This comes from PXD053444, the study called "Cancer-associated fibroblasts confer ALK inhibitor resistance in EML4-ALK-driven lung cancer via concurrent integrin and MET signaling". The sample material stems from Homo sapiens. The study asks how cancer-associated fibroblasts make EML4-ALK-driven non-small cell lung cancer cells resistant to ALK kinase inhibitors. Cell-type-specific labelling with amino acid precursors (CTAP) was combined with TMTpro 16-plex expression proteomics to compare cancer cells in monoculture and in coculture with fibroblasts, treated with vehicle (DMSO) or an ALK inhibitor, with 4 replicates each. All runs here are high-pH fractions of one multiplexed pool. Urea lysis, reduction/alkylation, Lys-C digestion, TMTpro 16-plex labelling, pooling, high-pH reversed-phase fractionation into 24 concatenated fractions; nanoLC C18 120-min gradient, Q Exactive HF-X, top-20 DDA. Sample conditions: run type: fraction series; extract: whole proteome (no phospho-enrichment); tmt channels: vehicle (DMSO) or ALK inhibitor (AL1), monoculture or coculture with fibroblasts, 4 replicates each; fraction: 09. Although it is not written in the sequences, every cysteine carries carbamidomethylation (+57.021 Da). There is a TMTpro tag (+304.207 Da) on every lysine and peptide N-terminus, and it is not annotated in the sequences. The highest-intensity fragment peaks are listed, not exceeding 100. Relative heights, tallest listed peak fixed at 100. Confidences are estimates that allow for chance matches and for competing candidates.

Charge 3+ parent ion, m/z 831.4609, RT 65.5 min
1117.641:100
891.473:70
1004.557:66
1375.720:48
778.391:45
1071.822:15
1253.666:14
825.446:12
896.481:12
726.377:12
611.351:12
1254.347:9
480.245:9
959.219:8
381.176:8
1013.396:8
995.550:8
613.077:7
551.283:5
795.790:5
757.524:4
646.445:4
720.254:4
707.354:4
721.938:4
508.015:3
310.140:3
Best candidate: SGEEALIIPPDAVAVDCK
Estimated probability: 99%
Alternatives: -
Chemical formula: C97[13C]14H184N22[15N]4O35S | Calculated mass: 2491.3489 Da | Error: +4.8 ppm | Intensity explained: 83% | Order taken from the database: S1-E4, P9-A12, C17-K18
Fragment annotation: 310.140: internal PPD; 381.176: internal PPDA; 480.245: internal PPDAV; 551.283: internal PPDAVA; 611.351: y2+; 707.354: b4+; 726.377: y3+; 778.391: b5+; 825.446: y4+; 891.473: b6+; 896.481: y5+; 995.550: y6+; 1004.557: b7+; 1117.641: b8+; 1375.720: y10+